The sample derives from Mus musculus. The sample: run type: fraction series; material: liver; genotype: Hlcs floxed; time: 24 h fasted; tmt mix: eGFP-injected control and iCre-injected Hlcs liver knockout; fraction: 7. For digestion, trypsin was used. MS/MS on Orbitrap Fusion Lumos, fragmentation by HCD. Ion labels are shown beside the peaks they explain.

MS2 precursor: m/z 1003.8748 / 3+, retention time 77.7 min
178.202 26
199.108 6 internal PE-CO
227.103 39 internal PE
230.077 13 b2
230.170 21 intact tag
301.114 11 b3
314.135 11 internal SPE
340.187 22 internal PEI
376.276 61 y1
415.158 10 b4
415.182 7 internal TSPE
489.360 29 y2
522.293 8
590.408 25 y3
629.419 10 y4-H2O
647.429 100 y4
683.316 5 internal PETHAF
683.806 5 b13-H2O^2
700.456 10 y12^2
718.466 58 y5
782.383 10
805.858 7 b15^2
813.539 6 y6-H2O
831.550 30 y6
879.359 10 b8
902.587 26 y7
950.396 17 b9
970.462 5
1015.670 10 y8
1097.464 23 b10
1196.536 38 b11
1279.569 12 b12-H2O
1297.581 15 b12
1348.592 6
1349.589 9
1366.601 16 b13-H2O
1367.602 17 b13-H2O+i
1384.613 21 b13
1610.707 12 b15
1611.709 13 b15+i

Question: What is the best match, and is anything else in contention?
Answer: NDANPETHAFVTSPEIVTALAIAGTLK[TMT6plex]
ID confidence: 99%

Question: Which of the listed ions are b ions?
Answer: b2, b3, b4, b8, b9, b10, b11, b12, b13 and b15.